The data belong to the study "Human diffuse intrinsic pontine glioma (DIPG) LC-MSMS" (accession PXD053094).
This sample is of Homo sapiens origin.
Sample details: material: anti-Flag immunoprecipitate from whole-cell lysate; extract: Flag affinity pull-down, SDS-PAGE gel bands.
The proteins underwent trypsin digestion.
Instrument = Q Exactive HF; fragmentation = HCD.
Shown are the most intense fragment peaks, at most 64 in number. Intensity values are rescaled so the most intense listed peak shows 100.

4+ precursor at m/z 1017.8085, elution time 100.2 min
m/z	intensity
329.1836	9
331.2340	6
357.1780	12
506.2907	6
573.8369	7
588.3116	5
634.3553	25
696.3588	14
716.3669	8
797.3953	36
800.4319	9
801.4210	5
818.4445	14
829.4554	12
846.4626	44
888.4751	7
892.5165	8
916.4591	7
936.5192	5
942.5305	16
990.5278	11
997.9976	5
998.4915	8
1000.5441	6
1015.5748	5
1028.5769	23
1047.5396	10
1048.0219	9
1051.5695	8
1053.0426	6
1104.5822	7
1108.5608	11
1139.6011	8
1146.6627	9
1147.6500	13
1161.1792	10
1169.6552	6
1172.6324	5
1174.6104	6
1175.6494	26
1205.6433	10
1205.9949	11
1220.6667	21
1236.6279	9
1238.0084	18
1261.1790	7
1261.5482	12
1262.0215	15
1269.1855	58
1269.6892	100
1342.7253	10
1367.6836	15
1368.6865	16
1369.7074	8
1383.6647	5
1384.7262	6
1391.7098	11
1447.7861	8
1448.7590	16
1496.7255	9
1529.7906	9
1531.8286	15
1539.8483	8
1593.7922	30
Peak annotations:
ion	m/z
y3	331.2340
y8	892.5165
y13	1391.7098
y13^2	696.3588
y15^2	801.4210
y22^2	1220.6667
y23^2	1269.1855
y23^3	846.4626
y24^2	1342.7253
y26^2	1447.7861
y28^2	1539.8483
y33^3	1205.6433
y34^3	1238.0084
b4	357.1780
b10	990.5278
b12	1174.6104
b15	1531.8286
b22-H2O^2	1175.6494
a4	329.1836
internal-PPPTLQ	634.3553
y23^2 iso1	1269.6892
Proposed sequence: GDALPPPTLQPSPLFPPLEFRPVPLPSGEEGEYVLALK
Confidence in the match: 0.90
Chemical formula: C192H295N43O54 | Monoisotopic mass: 4067.1660 Da | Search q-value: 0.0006 | From protein: DNA-directed RNA polymerase III subunit RPC7-like (POLR3GL, Q9BT43) | Location: 27-64 | Precursor neutral mass: 4067.205 Da